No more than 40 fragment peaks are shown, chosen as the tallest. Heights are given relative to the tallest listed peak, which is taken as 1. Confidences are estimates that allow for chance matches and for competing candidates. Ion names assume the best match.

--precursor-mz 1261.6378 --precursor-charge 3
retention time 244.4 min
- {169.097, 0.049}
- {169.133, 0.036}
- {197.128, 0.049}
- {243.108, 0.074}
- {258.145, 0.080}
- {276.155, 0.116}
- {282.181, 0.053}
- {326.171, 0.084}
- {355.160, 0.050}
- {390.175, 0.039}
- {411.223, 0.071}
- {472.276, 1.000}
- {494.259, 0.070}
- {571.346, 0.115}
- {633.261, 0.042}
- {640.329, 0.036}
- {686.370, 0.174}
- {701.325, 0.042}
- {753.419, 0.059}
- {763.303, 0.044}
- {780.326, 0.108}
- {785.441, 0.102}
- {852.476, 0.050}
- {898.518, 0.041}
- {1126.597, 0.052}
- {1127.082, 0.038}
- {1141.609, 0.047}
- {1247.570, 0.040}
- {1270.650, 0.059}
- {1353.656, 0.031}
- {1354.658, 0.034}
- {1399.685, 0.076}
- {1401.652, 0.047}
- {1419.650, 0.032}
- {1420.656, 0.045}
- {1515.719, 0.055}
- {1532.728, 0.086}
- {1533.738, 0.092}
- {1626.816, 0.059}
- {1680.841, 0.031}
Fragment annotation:
  169.097 PA internal
  169.133 VP-CO internal
  197.128 VP internal
  243.108 b2
  258.145 y2-H2O
  276.155 y2
  282.181 ALP internal
  326.171 PVE internal
  355.160 PEQ internal
  390.175 b3
  411.223 PALE internal
  472.276 y4
  571.346 y5
  633.261 b5
  640.329 PEQLTA internal
  686.370 y6
  763.303 b6-NH3
  780.326 b6
  785.441 y7
  898.518 y8
  1141.609 y10
  1247.570 b10
  1270.650 y11
  1399.685 y12
  1401.652 b12-H2O
  1419.650 b12
  1420.656 b12 iso1
  1515.719 b13-NH3
  1532.728 b13
  1533.738 b13 iso1
  1626.816 y14
Possible identities: {"NQFQDFPEQLTALPALETINLEENEIVDVPVEK": "99%"}
Monoisotopic mass: 3781.8938 Da; Mass error: -0.6 ppm; Bond coverage: 17 of 32; Species: Homo sapiens; Observed mass: 3781.892 Da; Order taken from the database: N1-Q2, Q4-D5, P7-L10, T11-A12, P14-I19, N20-L21, N24-E25, P30-V31, E32-K33

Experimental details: The biological source of the sample is Homo sapiens. The digestion used trypsin. How were the ions fragmented? By HCD.